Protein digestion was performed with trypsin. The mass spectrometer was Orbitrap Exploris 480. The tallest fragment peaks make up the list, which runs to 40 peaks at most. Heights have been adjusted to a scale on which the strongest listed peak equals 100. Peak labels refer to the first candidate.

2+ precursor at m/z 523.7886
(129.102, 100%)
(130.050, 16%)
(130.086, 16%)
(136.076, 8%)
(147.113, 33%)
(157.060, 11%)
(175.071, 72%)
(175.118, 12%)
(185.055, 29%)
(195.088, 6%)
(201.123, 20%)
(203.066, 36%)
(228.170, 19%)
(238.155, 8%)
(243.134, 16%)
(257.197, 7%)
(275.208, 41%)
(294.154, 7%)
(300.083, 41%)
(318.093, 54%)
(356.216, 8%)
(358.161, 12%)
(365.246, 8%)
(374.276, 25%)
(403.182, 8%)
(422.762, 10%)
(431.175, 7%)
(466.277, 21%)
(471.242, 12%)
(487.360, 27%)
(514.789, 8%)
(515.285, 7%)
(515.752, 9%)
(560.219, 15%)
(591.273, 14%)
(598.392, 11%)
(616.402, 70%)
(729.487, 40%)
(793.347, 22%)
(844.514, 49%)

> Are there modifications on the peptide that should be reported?
No modifications to list.

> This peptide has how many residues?
9 residues in total.

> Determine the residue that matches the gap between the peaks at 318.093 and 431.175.
Spacing 113.082 -> leucine or isoleucine (L/I), residue mass 113.084.

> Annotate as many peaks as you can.
129.102 is y1-H2O, 130.086 is y1-NH3, 147.113 is y1, 175.071 is a2, 185.055 is b2-H2O, 203.066 is b2, 228.170 is internal VK, 243.134 is internal IE, 257.197 is y2-H2O, 275.208 is y2, 300.083 is b3-H2O, 318.093 is b3, 356.216 is internal IEI, 358.161 is internal DIE, 365.246 is y6(2+), 374.276 is y3, 403.182 is a4, 422.762 is y7(2+), 431.175 is b4, 466.277 is y8(2+), 471.242 is internal DIEI, 487.360 is y4, 514.789 is parent-H2O(2+), 560.219 is b5, 598.392 is y5-H2O, 616.402 is y5, 729.487 is y6, 844.514 is y7

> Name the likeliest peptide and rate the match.
DSDIEIVKK
Estimated confidence: very strong, 99%
Close rivals: -

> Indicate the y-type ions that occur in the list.
y1, y2, y3, y4, y5, y6, y7 and y8.

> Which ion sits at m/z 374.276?
mz=374.276; ion=y3; description=the last 3 residues (VKK), charge 1+

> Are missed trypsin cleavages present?
1: after K8.

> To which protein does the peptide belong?
Vitellogenin domain-containing protein (pum2, A0A8C4GTF6), residues 538 to 546.